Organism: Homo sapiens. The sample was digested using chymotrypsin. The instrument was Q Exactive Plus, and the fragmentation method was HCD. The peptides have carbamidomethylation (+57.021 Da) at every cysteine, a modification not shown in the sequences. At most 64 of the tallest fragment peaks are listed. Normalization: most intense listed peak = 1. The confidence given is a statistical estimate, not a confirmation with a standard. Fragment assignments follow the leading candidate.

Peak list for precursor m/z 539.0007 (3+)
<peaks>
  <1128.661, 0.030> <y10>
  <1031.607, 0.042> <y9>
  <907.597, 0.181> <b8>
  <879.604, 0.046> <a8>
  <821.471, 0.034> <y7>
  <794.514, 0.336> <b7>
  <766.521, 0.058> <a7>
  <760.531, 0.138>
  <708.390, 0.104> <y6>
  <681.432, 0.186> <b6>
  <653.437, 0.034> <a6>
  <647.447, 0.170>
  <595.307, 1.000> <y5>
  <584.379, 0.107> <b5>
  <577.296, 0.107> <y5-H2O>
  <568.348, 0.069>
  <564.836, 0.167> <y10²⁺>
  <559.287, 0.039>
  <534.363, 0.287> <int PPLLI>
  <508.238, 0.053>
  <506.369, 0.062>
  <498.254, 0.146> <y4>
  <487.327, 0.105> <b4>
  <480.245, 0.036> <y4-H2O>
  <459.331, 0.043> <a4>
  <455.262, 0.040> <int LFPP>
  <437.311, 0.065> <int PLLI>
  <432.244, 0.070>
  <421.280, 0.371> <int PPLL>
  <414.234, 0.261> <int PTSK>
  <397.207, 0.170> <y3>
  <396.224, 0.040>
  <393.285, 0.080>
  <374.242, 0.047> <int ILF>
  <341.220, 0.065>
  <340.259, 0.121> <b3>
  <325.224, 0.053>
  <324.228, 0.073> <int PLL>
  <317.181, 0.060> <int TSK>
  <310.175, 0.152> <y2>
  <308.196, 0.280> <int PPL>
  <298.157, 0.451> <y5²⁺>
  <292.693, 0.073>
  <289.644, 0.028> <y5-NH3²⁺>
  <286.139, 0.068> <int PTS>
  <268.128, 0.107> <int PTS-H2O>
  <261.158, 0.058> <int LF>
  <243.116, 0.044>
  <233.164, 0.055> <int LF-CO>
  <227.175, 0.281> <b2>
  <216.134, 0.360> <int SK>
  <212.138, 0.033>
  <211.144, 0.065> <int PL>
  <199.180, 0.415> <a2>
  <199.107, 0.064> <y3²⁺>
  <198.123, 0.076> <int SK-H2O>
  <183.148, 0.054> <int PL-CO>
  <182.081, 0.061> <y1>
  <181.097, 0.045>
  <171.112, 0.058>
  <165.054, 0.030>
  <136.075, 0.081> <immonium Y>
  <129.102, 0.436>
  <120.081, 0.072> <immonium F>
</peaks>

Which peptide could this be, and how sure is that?
IILFPPLLIPTSKY
Confidence in the match: confident
Lower-ranked matches: n/a

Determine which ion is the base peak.
The m/z 595.307 peak is y5, meaning the last 5 residues (PTSKY), charge 1+.

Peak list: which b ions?
b2, b3, b4, b5, b6, b7 and b8.

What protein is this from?
ATP synthase F(0) complex subunit a (MT-ATP6, P00846), residues 23 to 36.